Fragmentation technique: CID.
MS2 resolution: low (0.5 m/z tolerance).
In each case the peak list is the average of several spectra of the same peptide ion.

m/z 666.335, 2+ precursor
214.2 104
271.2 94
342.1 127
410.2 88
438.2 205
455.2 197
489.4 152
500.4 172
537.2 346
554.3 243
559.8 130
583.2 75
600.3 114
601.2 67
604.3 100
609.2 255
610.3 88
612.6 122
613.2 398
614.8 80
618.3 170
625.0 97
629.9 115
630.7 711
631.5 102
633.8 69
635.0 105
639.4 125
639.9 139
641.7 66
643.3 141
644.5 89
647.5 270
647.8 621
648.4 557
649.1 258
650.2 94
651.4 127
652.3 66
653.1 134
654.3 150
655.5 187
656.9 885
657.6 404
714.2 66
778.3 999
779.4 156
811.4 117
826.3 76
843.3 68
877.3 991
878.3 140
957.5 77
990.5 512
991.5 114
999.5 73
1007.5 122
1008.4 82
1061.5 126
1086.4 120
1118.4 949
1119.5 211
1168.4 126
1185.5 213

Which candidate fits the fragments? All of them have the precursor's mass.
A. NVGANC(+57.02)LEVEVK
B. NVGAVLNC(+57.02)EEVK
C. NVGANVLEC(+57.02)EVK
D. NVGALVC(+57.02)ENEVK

D, sequence NVGALVC(+57.02)ENEVK. b and y ion matches: 11 for A, 13 for B, 11 for C and 19 for D.

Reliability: almost certain, 99%
Peak labels:
618.3 y5
778.3 y6
877.3 y7
990.5 y8
1061.5 y9
1118.4 y10
559.8 y10^2
609.2 y11^2
214.2 b2
271.2 b3
342.1 b4
455.2 b5
554.3 b6
714.2 b7
843.3 b8
957.5 b9
1086.4 b10
1185.5 b11
438.2 b5-NH3
826.3 b8-NH3
1168.4 b11-NH3
600.3 y5-H2O or y11-H2O^2
656.9 p-H2O^2
779.4 y6 M+1
878.3 y7 M+1
991.5 y8 M+1
1119.5 y10 M+1